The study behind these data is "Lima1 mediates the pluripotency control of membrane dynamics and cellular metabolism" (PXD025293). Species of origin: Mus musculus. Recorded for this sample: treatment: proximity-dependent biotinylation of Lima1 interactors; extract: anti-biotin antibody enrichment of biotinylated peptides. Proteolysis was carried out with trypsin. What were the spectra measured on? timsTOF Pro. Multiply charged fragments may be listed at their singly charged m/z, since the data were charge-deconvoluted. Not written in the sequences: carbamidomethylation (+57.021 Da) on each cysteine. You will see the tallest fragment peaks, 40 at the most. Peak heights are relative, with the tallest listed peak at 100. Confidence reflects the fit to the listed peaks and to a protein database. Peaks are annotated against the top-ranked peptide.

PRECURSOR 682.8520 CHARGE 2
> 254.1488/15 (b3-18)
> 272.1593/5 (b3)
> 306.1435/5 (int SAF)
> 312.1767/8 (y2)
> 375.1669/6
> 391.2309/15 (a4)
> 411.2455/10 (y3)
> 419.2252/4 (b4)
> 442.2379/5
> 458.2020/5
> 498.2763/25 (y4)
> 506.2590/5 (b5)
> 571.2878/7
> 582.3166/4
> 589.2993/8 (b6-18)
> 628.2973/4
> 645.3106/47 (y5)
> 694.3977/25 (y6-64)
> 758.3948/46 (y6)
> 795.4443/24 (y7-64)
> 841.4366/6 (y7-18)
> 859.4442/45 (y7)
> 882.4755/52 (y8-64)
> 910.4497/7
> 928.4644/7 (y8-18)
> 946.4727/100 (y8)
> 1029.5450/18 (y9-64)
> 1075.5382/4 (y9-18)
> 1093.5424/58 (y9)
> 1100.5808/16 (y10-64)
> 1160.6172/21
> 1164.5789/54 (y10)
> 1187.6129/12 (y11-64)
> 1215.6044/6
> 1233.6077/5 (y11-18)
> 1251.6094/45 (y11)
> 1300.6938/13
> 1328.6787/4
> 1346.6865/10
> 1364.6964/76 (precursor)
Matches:
1) ISAFSTIM(ox)SVHR (firm)
Mods: oxidation on M8; Molecular formula: C59H97N17O18S; Calculated mass: 1363.6918 Da; Precursor mass error: -1.7 ppm; Explained intensity: 89%; Backbone bonds with an ion: 10 of 11; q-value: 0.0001; Protein: ATP synthase peripheral stalk subunit OSCP, mitochondrial (Atp5po, Q9DB20); Organism: Mus musculus; Specificity: one end was not made by the enzyme; Order not fixed by the main ion series: H11-R12